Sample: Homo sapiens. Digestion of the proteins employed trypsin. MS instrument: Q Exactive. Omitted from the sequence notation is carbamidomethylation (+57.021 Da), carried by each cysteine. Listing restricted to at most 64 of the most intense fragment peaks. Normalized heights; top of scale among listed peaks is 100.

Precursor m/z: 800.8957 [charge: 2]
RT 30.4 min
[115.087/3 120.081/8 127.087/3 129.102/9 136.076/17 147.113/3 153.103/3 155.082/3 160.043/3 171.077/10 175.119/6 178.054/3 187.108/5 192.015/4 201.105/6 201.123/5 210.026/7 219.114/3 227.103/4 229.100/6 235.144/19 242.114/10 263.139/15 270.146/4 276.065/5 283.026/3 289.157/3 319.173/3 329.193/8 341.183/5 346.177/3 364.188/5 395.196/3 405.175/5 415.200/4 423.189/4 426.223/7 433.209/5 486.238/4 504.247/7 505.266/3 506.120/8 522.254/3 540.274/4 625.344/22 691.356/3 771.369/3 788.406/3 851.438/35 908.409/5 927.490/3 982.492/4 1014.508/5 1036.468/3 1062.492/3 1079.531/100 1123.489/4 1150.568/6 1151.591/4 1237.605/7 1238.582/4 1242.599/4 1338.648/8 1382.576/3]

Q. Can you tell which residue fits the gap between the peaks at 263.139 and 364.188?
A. The distance between the peaks is 101.049, which fits the residue mass of threonine (T), 101.048.

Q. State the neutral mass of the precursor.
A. With 1.00728 as the proton mass, (m/z − 1.00728) × 2 = 1599.777 Da.

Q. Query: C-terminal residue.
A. The residue is arginine (R).

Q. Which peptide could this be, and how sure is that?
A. YVTSAPMPEPQAPGR
Match confidence: confident, 99%

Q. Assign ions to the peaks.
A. 127.087 is internal PG-CO, 136.076 is immonium Y, 155.082 is internal PG, 175.119 is y1, 201.105 is internal PM-CO, 201.123 is internal VT, 227.103 is internal PE, 229.100 is internal PM, 235.144 is a2, 263.139 is b2, 329.193 is y3, 346.177 is b3-H2O, 364.188 is b3, 426.223 is y8 2+, 433.209 is b4-H2O, 504.247 is b5-H2O, 522.254 is b5, 540.274 is y10 2+, 625.344 is y6, 851.438 is y8, 1079.531 is y10, 1150.568 is y11, 1237.605 is y12, 1338.648 is y13

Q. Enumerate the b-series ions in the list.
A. b2, b3 and b5.

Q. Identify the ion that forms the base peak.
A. The annotation at m/z 1079.531 is y10, which stands for the last 10 residues (PMPEPQAPGR), charge 1+.

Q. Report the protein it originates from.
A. Immunoglobulin heavy constant mu (IGHM, P01871), residues 377 to 391 (not unique: other genes encoding it, 1).